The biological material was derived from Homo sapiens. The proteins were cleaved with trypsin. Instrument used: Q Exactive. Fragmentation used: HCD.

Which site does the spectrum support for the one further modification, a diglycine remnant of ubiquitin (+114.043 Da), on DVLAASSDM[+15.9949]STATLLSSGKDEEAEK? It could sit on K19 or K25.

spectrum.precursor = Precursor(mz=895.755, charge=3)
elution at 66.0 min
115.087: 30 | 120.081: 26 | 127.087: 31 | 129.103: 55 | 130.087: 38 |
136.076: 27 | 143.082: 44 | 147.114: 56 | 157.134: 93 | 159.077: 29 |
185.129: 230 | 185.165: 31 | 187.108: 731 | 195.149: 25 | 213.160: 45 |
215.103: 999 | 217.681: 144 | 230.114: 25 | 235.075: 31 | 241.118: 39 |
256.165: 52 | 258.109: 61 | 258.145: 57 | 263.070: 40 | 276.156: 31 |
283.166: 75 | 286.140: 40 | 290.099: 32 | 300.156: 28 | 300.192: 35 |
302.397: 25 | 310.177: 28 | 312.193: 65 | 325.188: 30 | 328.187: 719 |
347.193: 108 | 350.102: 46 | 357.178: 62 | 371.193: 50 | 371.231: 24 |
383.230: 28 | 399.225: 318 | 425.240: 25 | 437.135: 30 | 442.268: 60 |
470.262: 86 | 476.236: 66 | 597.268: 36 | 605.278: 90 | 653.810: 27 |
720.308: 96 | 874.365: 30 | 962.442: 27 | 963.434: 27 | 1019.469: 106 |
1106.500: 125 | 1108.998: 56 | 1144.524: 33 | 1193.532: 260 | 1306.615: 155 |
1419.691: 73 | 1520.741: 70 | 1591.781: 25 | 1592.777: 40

Looking at y3 at 347.193, y5 at 605.278 and y6 at 720.308, the match is with K19, not with K25. The site is K19, that is, DVLAASSDM[+15.9949]STATLLSSGK[+114.0429]DEEAEK.

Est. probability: 99%
Peak identities: 147.114 = y1 +K, 276.156 = y2 +E, 347.193 = y3 +A, 476.236 = y4 +E, 605.278 = y5 +E, 720.308 = y6 +D, 962.442 = y7 +K[+114.0429], 1019.469 = y8 +G, 1106.500 = y9 +S, 1193.532 = y10 +S, 597.268 = y10(2+), 1306.615 = y11 +L, 653.810 = y11(2+), 1419.691 = y12 +L, 1520.741 = y13 +T, 1591.781 = y14 +A, 215.103 = b2 +DV, 328.187 = b3 +L, 399.225 = b4 +A, 470.262 = b5 +A, 129.103 = y1-H2O, 130.087 = y1-NH3, 258.145 = y2-H2O, 310.177 = b3-H2O, 187.108 = a2, 300.192 = a3, 371.231 = a4, 442.268 = a5, 115.087 = internal AA-CO, 143.082 = internal AA, 157.134 = internal LA-CO, 159.077 = internal AS, 185.129 = internal LA, 185.165 = internal VL-CO, 213.160 = internal VL, 230.114 = internal AAS, 235.075 = internal M[+15.9949]S, 256.165 = internal LAA, 263.070 = internal DM[+15.9949], 290.099 = internal SSD, 350.102 = internal SDM[+15.9949], 437.135 = internal SSDM[+15.9949], 1592.777 = y14+i